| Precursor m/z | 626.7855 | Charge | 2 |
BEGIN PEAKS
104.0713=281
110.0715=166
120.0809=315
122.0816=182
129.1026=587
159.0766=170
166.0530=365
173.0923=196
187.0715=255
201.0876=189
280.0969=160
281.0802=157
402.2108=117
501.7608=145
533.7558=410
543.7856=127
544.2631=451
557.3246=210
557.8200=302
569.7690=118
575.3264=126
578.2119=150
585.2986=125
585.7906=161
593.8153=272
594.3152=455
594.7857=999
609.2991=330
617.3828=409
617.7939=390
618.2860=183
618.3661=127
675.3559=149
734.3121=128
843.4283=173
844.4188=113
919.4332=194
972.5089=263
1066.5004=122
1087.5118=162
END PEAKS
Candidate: GEFGKRPAEDM[Oxidation]
How sure: firm, 99%
Molecular formula: C52H81N15O19S | Calculated mass: 1251.5554 Da | Mass error: +0.8 ppm | Intensity explained: 41% | Cleavages seen: 6 of 10 | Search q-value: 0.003 | Source protein: Heterogeneous nuclear ribonucleoprotein K (HNRNPK, P61978) | Taxon: Homo sapiens | Stretches of unproven order: G1-E2, G4-K5, P7-E9
Interpreted peaks:
BEGIN PEAKS
104.0713=281 ?
110.0715=166 ?
120.0809=315 imm. F
122.0816=182 ?
129.1026=587 ?
159.0766=170 a2
166.0530=365 y1
173.0923=196 ?
187.0715=255 b2
201.0876=189 ?
280.0969=160 ?
281.0802=157 y2
402.2108=117 ?
501.7608=145 ?
533.7558=410 y9++
543.7856=127 ?
544.2631=451 b10++
557.3246=210 ?
557.8200=302 ?
569.7690=118 ?
575.3264=126 ?
578.2119=150 y5
585.2986=125 ?
585.7906=161 ?
593.8153=272 ?
594.3152=455 ?
594.7857=999 parent-CH4SO++
609.2991=330 ?
617.3828=409 ?
617.7939=390 ?
618.2860=183 ?
618.3661=127 ?
675.3559=149 b6
734.3121=128 y6
843.4283=173 ?
844.4188=113 ?
919.4332=194 y8
972.5089=263 ?
1066.5004=122 y9
1087.5118=162 b10
END PEAKS

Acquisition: Organism of origin: Homo sapiens. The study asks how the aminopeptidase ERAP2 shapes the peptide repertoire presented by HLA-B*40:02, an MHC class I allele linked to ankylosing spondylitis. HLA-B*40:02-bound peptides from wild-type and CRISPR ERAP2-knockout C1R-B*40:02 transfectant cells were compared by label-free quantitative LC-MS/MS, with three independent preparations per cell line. The sample: strain: HMy2.C1R transfected with HLA-B*40:02; material: B lymphoblastoid cells; extract: HLA class I-bound peptides (W6/32 immunoaffinity, acid elution). Take into account that no protease digestion was applied to these peptides. The spectra come from Q Exactive, and fragmentation was by HCD.